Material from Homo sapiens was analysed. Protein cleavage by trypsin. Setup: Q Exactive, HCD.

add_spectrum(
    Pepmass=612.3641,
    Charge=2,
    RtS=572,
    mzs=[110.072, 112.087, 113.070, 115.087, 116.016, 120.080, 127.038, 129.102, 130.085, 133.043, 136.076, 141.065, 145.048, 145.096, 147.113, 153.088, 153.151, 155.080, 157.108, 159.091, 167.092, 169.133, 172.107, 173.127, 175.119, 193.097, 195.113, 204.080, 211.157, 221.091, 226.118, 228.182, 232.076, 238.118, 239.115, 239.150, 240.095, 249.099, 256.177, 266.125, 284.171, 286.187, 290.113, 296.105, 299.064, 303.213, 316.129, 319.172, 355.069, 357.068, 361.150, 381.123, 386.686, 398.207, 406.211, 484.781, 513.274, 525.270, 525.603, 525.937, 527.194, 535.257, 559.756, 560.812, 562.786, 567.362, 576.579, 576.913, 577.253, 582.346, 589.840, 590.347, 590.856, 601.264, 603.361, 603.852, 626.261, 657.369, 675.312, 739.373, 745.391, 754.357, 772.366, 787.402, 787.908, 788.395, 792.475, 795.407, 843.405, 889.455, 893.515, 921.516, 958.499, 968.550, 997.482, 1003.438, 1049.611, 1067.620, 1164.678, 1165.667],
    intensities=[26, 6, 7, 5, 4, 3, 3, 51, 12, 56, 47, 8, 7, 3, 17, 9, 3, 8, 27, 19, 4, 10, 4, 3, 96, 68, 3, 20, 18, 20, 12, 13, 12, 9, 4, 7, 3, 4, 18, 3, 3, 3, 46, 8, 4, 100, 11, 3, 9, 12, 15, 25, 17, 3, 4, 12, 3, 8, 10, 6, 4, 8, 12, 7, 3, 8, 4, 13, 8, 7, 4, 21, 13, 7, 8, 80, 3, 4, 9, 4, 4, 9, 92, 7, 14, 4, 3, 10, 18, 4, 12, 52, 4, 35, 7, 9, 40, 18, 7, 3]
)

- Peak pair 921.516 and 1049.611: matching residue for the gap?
  For a gap of 128.095, the match is lysine (K), with residue mass 128.095.

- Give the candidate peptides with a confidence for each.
  RVPLTPQEKR
Reliability: confident
Other candidates: none in contention

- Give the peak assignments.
  175.12 (y1), 303.21 (y2), 657.37 (y5), 968.55 (y8), 484.78 (y8++), 1067.62 (y9), 256.18 (b2), 567.36 (b5), 792.48 (b7), 921.52 (b8), 1049.61 (b9), 157.11 (y1-H2O), 286.19 (y2-NH3), 239.15 (b2-NH3), 228.18 (a2), 603.36 (p-H2O++), 603.85 (p-NH3++), 112.09 (R-NH3 immonium)

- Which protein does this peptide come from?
  N-acetylgalactosaminyltransferase 7 (GALNT7, Q86SF2), residues 364 to 373.

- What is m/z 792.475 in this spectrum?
  The peak at m/z 792.475 is assigned to b7, which represents the first 7 residues (RVPLTPQ), charge 1+.